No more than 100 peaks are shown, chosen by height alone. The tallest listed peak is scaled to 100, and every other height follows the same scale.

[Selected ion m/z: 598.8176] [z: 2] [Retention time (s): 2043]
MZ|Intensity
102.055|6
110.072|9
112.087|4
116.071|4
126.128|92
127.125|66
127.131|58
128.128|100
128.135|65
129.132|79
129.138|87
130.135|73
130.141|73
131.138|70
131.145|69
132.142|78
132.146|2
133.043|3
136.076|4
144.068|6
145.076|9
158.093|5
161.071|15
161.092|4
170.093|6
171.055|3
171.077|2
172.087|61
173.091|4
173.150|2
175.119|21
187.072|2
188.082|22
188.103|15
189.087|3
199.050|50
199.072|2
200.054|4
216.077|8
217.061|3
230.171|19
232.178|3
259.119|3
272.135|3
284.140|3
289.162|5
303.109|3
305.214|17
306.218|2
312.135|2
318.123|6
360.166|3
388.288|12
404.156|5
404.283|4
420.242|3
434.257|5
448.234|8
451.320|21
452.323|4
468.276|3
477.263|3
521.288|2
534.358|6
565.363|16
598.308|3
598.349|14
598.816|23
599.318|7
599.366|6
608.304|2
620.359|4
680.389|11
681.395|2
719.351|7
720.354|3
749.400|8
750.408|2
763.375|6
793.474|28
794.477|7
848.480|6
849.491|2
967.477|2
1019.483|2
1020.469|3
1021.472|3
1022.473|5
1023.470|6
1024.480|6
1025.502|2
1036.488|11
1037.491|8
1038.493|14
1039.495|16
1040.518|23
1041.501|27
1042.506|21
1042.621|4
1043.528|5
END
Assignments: 102.055 -> E immonium | 112.087 -> R-NH3 immonium | 126.128 -> tag reporter | 127.125 -> tag reporter | 127.131 -> tag reporter | 128.128 -> tag reporter | 128.135 -> tag reporter | 129.132 -> tag reporter | 129.138 -> tag reporter | 130.135 -> tag reporter | 130.141 -> tag reporter | 131.138 -> tag reporter | 131.145 -> tag reporter | 132.142 -> tag reporter | 132.146 -> tag reporter | 133.043 -> C(cam) immonium | 158.093 -> y1-NH3 | 175.119 -> y1 | 305.214 -> intact tag | 306.218 -> intact tag M+1 | 318.123 -> y2-NH3 | 434.257 -> b1 | 448.234 -> y3 | 521.288 -> b2 | 598.816 -> precursor²⁺ | 599.318 -> precursor²⁺ M+1 | 620.359 -> b3 | 749.400 -> b4 | 750.408 -> b4 M+1 | 763.375 -> y6
Best hit: (+304.21)-ESVELC(+57.02)R
Confidence in the match: probable
Next best: none
Theoretical neutral mass: 1195.6192 Da | Precursor error: +1.2 ppm | Share of listed intensity explained: 63% | Cleavages seen: 5 of 6 | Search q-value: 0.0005

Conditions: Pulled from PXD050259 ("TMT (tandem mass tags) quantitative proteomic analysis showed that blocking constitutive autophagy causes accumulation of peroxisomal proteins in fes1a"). Organism of origin: Arabidopsis thaliana. Protease used: trypsin. Peptides were fragmented with HCD and the spectra were recorded on Q Exactive HF.